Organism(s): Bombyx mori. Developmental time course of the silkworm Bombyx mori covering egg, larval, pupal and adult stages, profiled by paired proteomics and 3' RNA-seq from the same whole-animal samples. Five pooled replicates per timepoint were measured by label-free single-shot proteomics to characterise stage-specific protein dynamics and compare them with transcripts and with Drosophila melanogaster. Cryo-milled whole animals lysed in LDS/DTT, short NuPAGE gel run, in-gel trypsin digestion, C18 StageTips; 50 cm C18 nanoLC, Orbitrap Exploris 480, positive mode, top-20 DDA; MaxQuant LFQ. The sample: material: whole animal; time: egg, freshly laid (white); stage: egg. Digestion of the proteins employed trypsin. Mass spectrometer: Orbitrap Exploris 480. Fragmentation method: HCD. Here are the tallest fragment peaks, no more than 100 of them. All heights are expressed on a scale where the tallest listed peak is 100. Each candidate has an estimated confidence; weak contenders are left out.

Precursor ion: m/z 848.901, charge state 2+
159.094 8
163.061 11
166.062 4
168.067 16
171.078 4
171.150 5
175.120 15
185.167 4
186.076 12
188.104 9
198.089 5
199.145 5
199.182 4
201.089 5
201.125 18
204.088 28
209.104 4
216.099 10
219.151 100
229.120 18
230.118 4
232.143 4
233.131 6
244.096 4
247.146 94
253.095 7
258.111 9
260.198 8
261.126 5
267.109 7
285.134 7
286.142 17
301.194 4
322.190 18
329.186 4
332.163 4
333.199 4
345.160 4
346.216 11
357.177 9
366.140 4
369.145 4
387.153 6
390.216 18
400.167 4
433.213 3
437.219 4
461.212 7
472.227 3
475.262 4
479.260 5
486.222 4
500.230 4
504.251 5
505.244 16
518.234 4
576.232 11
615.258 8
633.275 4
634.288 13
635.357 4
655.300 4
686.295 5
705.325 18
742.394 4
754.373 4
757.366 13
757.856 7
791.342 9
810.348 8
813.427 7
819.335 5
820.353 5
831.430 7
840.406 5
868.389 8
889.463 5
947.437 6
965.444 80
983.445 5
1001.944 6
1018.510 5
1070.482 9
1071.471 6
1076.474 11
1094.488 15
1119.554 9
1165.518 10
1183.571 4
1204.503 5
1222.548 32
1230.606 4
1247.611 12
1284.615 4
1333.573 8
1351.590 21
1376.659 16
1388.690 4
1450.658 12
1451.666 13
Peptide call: FVVEGAEPYAEDGWK
Est. probability: 99%
PTMs: none
Explained intensity: 58%
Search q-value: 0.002
Protein match: MOSC domain-containing protein (692954, A0A8R2RB64)
Protein's organism: Bombyx mori
Neutral mass: 1695.787 Da
Peak labels: 390.216: y3, 505.244: y4, 634.288: y5, 705.325: y6, 868.389: y7, 965.444: y8, 1094.488: y9, 1165.518: y10, 1222.548: y11, 1351.590: y12, 1450.658: y13, 247.146: b2, 346.216: b3, 475.262: b4, 947.437: y8-H2O, 1076.474: y9-H2O, 1333.573: y12-H2O, 219.151: a2, 171.150: int. VV-CO, 199.145: int. VV, 201.089: int. AE, 201.125: int. VE-CO, 229.120: int. VE, 233.131: int. PY-CO, 258.111: int. EGA, 261.126: int. PY, 286.142: int. VEG, 332.163: int. PYA, 357.177: int. VEGA, 387.153: int. EGAE, 576.232: int. PYAED, 159.094: W immonium, 1451.666: y13 M+1